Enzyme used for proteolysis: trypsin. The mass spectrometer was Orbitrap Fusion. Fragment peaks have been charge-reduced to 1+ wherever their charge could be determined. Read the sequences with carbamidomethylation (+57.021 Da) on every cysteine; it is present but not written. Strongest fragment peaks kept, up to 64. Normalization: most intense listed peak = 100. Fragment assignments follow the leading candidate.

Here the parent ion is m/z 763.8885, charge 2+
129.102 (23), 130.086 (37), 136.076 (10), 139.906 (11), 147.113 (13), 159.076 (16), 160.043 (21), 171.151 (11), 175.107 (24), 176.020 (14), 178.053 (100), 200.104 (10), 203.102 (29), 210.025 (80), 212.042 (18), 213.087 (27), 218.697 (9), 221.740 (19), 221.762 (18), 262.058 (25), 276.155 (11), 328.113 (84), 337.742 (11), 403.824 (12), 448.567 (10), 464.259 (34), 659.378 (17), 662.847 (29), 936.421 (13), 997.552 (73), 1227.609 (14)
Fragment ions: y1 = 147.11, y2 = 276.16, y6 = 659.38, y9 = 997.55, y11 = 1227.61, y12^2 = 662.85, b2 = 203.10, y1-H2O = 129.10, y1-NH3 = 130.09, a2 = 175.11, int. PDD = 328.11
Proposed peptide: TTPDDPQLQAAIEK, fairly confident, 90%
Modified residues: none; Mass error: +0.0 ppm; Bonds covered: 6 of 13; Precursor neutral mass: 1525.762 Da; Stretches of unproven order: P6-L8, Q9-I12